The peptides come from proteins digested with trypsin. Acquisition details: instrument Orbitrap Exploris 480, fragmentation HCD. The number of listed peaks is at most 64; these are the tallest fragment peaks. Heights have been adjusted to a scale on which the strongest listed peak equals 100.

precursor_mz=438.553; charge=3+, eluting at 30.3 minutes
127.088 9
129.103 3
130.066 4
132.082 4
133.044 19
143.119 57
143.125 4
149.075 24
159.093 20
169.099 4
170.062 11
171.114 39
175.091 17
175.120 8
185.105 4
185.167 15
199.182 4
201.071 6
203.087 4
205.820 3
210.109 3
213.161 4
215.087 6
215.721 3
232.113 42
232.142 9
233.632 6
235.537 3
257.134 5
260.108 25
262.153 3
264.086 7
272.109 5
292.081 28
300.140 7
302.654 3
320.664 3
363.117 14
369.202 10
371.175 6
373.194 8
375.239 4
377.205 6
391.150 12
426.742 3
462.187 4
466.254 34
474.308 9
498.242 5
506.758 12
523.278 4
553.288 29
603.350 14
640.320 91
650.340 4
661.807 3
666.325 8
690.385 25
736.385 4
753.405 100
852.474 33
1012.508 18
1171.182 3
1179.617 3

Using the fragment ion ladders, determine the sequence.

From precursor m/z 438.553 and charge 3+, the neutral mass comes to 1312.637 Da.

y fragments, read from the C-terminus, starting with one water and one proton (19.018):
y1 175.120: +156.102 = R
y2 232.142: +57.022 = G
y3 369.202: +137.060 = H
y4 466.254: +97.052 = P
y5 553.288: +87.034 = S
y6 640.320: +87.032 = S
y7 753.405: +113.085 = L/I
y8 852.474: +99.069 = V
y9 1012.508: +160.034 = C(+57.02)
End of the y ladder to MH+: 301.14 = a gap that this step does not resolve

Stepping through the b ions from the N-terminus, beginning from a proton (1.007):
b2 171.114: +170.107 = a gap consistent with A + V, or G + L/I
b4 462.187: +291.073 = a gap consistent with C(+57.02) + M

Between the cleavages of b 171.114 and y 1012.508, by the precursor mass: 131.03 = M

Result: [170.107 Da]MC(cam)VLSSPHGR, incomplete where a mass is shown. Each L may be isoleucine.

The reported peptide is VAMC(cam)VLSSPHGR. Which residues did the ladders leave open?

Gap 170.107 -> VA (170.106)
The whole peptide comes to 1312.638 Da, against 1312.637 measured.

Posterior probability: 99%
Ions assigned: y7 753.405; y6 640.320; a2 143.119; C(cam)V-28 internal 232.113; b2 171.114; y4 466.254; y8 852.474; y5 553.288; MC(cam) internal 292.081; C(cam)V internal 260.108; Imm-C(cam) 133.044; y9 1012.508; AM-28 internal 175.091; VL-28 internal 185.167; AMC(cam) internal 363.117; y9^2 506.758; MC(cam)V internal 391.150; y3 369.202; y2 232.142; C(cam)VL internal 373.194; y1 175.120; MC(cam)-28 internal 264.086; y7^2 377.205; y4^2 233.632; y9-17^2 498.242; y7-17 736.385; VL internal 213.161; b4 462.187; y3^2 185.105; AM internal 203.087; y8^2 426.742; y6^2 320.664